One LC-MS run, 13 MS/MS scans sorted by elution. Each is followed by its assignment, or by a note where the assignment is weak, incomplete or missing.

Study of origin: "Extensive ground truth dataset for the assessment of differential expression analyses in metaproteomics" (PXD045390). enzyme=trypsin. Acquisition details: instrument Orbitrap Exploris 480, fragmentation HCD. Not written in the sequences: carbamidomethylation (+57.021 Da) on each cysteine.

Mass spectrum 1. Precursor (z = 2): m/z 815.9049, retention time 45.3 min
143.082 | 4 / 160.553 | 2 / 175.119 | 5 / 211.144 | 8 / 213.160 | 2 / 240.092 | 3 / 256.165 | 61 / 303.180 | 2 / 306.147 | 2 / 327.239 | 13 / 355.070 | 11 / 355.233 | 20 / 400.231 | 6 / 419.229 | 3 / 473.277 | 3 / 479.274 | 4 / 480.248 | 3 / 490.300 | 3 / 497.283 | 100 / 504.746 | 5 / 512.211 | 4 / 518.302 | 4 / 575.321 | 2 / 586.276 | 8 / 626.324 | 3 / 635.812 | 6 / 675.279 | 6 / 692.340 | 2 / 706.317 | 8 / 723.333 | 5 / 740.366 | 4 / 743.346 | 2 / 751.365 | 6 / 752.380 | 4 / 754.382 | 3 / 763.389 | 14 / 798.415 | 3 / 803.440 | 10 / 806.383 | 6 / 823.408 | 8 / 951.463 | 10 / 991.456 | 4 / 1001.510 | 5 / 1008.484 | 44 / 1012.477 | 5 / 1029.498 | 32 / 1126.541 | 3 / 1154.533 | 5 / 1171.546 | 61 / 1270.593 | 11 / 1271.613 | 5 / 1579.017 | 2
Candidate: no reliable match

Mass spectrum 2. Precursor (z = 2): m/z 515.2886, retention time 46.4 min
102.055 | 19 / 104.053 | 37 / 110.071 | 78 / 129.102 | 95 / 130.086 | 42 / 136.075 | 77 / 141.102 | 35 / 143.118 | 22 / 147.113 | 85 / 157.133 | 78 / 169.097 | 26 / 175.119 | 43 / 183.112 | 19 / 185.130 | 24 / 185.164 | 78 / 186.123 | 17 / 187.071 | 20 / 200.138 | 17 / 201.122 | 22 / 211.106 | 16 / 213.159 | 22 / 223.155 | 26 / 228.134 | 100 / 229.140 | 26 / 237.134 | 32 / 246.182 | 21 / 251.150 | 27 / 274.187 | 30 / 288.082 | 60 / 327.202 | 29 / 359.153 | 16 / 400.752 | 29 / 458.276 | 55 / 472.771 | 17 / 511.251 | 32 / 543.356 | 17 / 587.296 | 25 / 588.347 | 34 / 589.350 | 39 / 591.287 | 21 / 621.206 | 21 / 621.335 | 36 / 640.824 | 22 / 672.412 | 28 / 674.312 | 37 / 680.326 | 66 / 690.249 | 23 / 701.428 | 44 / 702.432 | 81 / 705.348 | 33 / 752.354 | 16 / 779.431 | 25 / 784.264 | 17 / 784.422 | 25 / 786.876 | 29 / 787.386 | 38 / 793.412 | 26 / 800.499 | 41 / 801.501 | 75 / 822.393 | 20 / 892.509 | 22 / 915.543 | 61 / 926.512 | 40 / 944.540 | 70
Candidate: HLEQIYVK (confidence 0.80)
Peaks accounted for: y1-H2O at 129.102; y1 at 147.113; imm(H) at 110.071; imm(Y) at 136.075; y1-NH3 at 130.086; b5 at 621.335; b2 at 251.150; a2 at 223.155; y6 at 779.431; y7 at 892.509; y2 at 246.182; imm(E) at 102.055

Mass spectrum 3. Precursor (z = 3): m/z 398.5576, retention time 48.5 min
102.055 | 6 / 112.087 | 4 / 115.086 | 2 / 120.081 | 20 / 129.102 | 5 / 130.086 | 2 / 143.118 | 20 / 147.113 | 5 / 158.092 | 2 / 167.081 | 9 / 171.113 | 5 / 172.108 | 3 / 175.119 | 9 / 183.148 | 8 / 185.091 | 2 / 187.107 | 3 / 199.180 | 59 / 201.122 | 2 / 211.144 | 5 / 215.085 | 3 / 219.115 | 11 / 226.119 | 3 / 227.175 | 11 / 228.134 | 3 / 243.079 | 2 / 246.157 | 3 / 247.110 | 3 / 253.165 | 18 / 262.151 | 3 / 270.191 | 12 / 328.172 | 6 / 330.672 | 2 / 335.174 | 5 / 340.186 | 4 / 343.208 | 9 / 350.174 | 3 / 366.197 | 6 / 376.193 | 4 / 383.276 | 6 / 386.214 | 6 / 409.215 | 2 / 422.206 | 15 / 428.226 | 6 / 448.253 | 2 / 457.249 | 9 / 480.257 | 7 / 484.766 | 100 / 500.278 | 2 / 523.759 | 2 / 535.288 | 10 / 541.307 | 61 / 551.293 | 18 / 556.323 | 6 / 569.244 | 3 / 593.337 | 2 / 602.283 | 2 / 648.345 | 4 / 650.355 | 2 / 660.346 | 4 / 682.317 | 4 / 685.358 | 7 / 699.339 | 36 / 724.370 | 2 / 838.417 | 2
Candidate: no confident match

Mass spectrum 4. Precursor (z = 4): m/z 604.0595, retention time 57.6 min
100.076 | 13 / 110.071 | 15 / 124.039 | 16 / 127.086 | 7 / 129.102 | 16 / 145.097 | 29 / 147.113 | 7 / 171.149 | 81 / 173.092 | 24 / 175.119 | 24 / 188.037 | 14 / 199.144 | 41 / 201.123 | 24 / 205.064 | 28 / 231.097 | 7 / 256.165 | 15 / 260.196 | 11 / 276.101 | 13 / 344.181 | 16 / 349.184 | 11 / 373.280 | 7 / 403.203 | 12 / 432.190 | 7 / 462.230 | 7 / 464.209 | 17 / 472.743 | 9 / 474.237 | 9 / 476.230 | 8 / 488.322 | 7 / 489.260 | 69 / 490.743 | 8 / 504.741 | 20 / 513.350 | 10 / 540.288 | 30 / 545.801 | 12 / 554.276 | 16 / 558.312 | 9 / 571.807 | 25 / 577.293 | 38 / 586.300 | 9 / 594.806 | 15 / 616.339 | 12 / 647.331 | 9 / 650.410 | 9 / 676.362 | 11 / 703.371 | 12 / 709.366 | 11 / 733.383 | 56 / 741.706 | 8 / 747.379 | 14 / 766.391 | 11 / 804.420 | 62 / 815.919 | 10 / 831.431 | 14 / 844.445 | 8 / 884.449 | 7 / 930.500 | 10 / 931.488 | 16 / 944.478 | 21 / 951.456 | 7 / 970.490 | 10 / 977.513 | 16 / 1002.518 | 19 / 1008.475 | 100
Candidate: unassigned
Seems to contain ions of: VVGM[Oxidation]AGVLDSSR (2+), giving y1 at 175.119; b2 at 199.144; b3 at 256.165; y3 at 349.184; b4 at 403.203; y4 at 464.209; b5 at 474.237; y5 at 577.293; y6 at 676.362; y7 at 733.383; y8 at 804.420; y9 at 951.456; y10 at 1008.475

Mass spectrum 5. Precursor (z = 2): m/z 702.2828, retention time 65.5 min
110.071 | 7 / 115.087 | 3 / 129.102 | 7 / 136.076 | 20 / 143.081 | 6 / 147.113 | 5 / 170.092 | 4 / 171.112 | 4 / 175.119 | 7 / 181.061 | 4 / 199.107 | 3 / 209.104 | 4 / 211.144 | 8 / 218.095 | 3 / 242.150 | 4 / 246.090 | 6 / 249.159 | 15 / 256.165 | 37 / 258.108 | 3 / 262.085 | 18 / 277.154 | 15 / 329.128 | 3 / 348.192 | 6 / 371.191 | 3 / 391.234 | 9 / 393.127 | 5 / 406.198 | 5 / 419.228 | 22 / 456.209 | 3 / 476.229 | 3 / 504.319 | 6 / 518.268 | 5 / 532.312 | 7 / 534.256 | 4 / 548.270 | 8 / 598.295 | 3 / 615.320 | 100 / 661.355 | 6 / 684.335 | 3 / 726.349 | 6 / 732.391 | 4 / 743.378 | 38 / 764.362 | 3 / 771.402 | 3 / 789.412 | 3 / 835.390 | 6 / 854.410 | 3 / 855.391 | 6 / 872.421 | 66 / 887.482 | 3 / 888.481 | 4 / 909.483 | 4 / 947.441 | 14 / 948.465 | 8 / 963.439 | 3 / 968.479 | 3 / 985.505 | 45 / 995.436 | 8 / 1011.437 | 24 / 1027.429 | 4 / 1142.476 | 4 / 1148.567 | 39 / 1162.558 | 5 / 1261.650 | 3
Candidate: NM[Oxidation]MPSGMYPGM[Oxidation]R (confidence 0.60); else NM[Oxidation]MPSGM[Oxidation]YPGMR (confidence 0.20)
The peaks do not settle the modification site.
Peaks accounted for for the first candidate: y9 at 1011.437; imm(Y) at 136.076; b2 at 262.085; y9-CH4SO at 947.441; y1 at 175.119; b3 at 393.127; y10 at 1142.476; y4 at 476.229; b3-CH4SO at 329.128
Probable second peptide in the scan: AAIYLEQPGANTR (2+), giving b2 at 143.081; b3 at 256.165; b4 at 419.228; y5 at 518.268; b5 at 532.312; y6 at 615.320; b6 at 661.355; y7 at 743.378; b7 at 789.412; y8 at 872.421; y9 at 985.505; y10 at 1148.567; y11 at 1261.650

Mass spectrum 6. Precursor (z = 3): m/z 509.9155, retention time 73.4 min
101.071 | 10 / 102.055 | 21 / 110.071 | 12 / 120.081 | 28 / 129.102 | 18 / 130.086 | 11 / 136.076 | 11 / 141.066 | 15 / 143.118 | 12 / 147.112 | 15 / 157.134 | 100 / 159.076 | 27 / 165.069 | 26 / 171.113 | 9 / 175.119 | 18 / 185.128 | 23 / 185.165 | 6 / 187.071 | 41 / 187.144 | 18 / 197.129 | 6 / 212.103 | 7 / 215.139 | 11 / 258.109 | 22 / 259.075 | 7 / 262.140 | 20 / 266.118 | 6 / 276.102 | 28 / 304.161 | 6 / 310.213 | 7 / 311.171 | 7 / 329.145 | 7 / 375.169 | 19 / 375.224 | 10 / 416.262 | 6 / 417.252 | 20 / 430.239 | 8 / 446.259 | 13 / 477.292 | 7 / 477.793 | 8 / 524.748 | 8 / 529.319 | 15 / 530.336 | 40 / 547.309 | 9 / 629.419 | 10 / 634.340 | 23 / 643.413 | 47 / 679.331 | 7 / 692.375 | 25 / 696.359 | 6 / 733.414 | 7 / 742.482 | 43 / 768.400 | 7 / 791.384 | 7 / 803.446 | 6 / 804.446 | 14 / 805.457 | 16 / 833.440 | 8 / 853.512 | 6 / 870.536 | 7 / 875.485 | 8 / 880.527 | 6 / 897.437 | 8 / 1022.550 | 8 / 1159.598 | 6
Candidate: not identified
Seems to contain ions of: ALGEAAVQHHFAAVSTALDK (4+), giving y1 at 147.112; b2 at 185.128; y2 at 262.140; y3 at 375.224; y4 at 446.259; y5 at 547.309; y6 at 634.340; y7 at 733.414; y8 at 804.446; y9 at 875.485; y10 at 1022.550

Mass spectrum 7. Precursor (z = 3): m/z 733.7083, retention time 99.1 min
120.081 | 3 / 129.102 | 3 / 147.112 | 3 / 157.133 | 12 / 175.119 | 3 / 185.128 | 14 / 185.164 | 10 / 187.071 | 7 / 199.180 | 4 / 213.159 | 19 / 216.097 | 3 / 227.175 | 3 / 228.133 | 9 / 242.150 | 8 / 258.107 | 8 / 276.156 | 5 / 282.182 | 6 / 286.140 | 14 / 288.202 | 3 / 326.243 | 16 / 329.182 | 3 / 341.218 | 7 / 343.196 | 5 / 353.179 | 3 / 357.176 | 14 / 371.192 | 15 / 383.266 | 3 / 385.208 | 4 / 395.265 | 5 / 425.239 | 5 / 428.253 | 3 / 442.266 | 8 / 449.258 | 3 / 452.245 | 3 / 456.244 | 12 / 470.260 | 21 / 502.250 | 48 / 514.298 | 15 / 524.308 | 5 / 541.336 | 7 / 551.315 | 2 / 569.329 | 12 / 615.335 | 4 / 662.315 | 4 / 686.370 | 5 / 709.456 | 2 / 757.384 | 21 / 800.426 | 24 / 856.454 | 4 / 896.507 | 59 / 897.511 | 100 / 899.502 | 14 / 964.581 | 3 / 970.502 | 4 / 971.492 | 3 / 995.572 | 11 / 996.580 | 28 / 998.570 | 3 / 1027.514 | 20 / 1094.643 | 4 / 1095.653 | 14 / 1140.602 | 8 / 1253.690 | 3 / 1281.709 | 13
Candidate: VQLIGADGENM[Oxidation]GVVPTDQALR (confidence 0.90)
Peaks accounted for: y7 at 800.426; y8 at 899.502; b2 at 228.133; b3 at 341.218; y1 at 175.119; y2 at 288.202; y9 at 998.570
Probable second peptide in the scan: LAGEVVPIAIPEEK (2+), giving y1 at 147.112; b2 at 185.128; b3 at 242.150; y2 at 276.156; b4 at 371.192; b5 at 470.260; y4 at 502.250; b6 at 569.329; y5 at 615.335; y6 at 686.370; y8 at 896.507; y9 at 995.572; y10 at 1094.643

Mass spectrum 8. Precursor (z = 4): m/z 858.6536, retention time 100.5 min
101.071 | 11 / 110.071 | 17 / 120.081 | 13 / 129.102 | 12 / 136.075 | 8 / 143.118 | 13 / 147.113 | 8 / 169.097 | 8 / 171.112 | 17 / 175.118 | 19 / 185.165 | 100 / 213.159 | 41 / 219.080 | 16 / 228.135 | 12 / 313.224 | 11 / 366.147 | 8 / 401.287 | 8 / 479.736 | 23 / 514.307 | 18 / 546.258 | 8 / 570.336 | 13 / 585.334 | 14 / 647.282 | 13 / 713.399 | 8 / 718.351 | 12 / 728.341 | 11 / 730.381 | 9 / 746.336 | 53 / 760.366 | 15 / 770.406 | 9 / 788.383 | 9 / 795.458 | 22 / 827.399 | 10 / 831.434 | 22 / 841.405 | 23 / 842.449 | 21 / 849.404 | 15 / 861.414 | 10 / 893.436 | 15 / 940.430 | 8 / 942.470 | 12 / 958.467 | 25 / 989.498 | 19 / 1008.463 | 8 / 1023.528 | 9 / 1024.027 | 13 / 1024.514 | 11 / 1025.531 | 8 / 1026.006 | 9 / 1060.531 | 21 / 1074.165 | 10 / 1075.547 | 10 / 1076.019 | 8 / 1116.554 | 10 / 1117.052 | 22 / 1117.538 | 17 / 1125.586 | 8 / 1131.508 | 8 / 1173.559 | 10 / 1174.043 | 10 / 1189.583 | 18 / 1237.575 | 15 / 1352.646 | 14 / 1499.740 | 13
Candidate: VLDDAVGIDHGFMTTIHSYTGDQPTLDTM[Oxidation]HK (confidence 0.90)
Peaks accounted for: a2 at 185.165; b2 at 213.159; y8 at 958.467; y8++ at 479.736; imm(H) at 110.071; y6 at 760.366; b23++ at 1237.575; y5 at 647.282; imm(F) at 120.081; y1-H2O at 129.102; int(AVG) at 228.135; imm(Q) at 101.071; y7 at 861.414; y1 at 147.113; imm(Y) at 136.075; y25+++ at 940.430

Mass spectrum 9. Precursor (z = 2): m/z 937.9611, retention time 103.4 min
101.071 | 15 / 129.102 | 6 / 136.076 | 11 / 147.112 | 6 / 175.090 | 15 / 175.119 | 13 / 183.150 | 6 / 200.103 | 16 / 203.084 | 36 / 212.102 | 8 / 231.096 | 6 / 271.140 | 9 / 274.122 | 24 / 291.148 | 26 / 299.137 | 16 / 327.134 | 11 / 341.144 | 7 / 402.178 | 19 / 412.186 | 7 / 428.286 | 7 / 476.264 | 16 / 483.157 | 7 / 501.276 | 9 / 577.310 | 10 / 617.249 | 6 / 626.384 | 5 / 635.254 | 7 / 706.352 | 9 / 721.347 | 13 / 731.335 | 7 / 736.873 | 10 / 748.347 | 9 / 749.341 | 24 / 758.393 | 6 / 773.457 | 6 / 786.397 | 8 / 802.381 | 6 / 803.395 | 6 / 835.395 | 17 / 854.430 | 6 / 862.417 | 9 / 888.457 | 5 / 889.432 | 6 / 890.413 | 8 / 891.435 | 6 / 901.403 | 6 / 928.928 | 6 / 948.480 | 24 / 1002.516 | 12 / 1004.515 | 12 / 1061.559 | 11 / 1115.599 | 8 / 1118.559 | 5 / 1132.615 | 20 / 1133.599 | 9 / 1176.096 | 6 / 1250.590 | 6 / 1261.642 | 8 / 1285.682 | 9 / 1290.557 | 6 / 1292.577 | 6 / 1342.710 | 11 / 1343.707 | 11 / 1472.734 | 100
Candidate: unidentified

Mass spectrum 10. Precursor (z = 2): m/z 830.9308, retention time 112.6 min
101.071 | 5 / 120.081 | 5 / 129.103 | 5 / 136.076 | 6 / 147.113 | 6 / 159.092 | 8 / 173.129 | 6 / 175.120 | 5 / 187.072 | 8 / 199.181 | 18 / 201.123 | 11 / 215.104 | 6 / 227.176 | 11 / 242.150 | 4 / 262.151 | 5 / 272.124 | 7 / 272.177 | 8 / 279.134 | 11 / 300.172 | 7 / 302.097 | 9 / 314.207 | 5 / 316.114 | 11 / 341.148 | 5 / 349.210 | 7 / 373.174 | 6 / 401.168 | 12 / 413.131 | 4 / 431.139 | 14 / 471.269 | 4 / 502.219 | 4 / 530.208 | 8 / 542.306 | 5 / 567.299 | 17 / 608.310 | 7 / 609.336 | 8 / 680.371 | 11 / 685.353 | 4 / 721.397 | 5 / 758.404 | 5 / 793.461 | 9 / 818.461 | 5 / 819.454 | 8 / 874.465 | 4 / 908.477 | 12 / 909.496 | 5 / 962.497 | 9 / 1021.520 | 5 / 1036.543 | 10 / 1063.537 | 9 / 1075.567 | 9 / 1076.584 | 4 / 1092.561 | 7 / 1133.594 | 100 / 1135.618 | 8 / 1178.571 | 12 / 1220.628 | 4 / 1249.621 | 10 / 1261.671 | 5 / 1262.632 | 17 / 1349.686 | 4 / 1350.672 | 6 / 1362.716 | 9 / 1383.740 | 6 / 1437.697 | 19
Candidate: WLVEDSIYLAPQAR (confidence 0.45)
Peaks accounted for: y10 at 1133.594; y10++ at 567.299; y11 at 1262.632; a2 at 272.177; imm(W) at 159.092; b2 at 300.172; imm(Y) at 136.076; y1 at 175.120; y7 at 818.461; imm(Q) at 101.071; y5 at 542.306; y4 at 471.269

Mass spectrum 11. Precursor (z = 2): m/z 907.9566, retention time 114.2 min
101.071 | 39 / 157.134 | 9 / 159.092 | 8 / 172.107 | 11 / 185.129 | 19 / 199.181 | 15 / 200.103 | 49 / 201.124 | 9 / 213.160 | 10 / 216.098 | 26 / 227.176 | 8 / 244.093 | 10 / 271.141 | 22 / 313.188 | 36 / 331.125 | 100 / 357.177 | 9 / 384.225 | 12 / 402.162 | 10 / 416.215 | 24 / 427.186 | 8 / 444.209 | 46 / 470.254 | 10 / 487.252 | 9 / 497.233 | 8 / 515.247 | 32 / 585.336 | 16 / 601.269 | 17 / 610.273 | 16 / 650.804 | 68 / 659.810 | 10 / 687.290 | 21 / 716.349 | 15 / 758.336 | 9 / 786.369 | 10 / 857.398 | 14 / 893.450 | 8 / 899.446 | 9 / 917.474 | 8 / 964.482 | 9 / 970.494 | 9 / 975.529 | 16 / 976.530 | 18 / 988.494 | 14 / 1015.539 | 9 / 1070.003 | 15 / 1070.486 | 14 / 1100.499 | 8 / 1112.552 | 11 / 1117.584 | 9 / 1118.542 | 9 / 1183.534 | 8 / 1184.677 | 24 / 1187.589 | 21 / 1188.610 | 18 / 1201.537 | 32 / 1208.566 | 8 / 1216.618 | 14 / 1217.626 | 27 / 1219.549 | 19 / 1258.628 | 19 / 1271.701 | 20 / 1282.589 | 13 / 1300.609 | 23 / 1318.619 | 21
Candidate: no peptide assigned

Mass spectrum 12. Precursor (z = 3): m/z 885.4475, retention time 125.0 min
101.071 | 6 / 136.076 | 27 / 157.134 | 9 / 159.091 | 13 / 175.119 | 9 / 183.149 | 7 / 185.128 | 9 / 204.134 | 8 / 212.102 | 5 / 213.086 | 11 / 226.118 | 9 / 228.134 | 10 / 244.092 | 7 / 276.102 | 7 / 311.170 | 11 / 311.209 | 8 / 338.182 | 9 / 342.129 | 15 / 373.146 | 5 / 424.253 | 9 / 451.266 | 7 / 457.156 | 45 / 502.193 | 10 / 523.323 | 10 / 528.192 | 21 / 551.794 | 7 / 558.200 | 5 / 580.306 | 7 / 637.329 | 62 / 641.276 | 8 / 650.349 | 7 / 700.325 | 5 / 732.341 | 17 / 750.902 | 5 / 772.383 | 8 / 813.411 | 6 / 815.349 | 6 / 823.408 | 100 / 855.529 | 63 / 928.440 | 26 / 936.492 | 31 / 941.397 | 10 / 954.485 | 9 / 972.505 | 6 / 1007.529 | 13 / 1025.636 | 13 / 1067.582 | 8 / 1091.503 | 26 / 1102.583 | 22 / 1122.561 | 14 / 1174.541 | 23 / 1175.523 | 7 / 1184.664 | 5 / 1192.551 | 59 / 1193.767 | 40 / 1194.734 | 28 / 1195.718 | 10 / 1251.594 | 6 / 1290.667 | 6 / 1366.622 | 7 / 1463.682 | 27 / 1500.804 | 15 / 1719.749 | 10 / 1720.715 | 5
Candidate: unidentified
Seems to contain ions of: LPGPDGLYDYTPDEDAIWGELYR (3+), giving y1 at 175.119; y2 at 338.182; y3 at 451.266; y4 at 580.306; y5 at 637.329; b7 at 650.349; b8 at 813.411; y6 at 823.408; b9 at 928.440; y7 at 936.492; y8 at 1007.529; b10 at 1091.503; y9 at 1122.561; b11 at 1192.551; y10 at 1251.594; y11 at 1366.622; y12 at 1463.682; b16 at 1719.749

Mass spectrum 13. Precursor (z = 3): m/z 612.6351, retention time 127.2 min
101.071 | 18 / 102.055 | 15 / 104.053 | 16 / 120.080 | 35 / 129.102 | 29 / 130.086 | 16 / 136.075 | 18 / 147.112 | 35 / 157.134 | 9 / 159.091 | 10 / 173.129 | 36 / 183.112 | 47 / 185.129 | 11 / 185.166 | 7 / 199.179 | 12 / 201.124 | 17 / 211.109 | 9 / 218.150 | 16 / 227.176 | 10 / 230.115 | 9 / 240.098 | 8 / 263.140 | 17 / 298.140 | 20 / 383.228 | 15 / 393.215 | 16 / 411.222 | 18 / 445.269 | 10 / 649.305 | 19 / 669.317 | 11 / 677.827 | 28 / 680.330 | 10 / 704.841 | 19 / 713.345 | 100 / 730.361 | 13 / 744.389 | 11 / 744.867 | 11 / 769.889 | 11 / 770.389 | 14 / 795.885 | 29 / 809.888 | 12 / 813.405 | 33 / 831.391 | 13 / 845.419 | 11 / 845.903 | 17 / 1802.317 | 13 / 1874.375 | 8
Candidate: unidentified